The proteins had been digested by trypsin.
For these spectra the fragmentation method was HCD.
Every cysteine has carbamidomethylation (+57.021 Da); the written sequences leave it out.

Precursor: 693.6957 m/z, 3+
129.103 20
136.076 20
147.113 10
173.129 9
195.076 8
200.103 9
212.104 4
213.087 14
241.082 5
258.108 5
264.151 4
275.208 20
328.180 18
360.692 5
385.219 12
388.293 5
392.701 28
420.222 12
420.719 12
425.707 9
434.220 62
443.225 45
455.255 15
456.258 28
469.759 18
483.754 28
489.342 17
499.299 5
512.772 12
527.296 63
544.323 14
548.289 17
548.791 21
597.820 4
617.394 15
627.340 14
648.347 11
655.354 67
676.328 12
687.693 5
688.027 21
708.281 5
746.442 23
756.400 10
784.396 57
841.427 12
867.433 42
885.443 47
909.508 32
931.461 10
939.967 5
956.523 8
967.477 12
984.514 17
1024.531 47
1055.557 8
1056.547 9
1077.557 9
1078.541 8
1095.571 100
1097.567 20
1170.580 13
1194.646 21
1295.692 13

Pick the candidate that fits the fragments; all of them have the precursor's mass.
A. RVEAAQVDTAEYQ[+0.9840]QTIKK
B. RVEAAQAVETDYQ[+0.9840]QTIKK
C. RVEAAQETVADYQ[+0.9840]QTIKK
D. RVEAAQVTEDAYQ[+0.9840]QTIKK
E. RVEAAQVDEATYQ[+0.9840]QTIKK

C (RVEAAQETVADYQ[+0.9840]QTIKK). Matched b and y ions stand at 15 for A, 18 for B, 29 for C, 18 for D and 15 for E.

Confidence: fairly confident, 90%
Could also be: RVEAAQETVADYQQ[+0.9840]TIKK: doubtful, 10%
Peak labels, taking the likeliest candidate:
- 129.103: y1-H2O+
- 136.076: imm Y
- 147.113: y1+
- 200.103: int(AQ)
- 258.108: int(QE)
- 264.151: b5++
- 275.208: y2+
- 328.180: b6++
- 385.219: b3+
- 388.293: y3+
- 392.701: b7++
- 434.220: b8-H2O++
- 443.225: b8++
- 455.255: y7++
- 456.258: b4+
- 483.754: b9-H2O++
- 489.342: y4+
- 499.299: a5+
- 512.772: y8++
- 527.296: b5+
- 548.289: y9++
- 548.791: y9++ 13C
- 597.820: y10++
- 617.394: y5+
- 648.347: y11++
- 655.354: b6+
- 687.693: precursor-H2O+++
- 688.027: precursor-NH3+++
- 746.442: y6+
- 756.400: a7+
- 784.396: b7+
- 867.433: b8-H2O+
- 885.443: b8+
- 909.508: y7+
- 956.523: a9+
- 967.477: b9-NH3+
- 984.514: b9+
- 1024.531: y8+
- 1055.557: b10+
- 1077.557: y9-H2O+
- 1078.541: y9-NH3+
- 1095.571: y9+
- 1170.580: b11+
- 1194.646: y10+
- 1295.692: y11+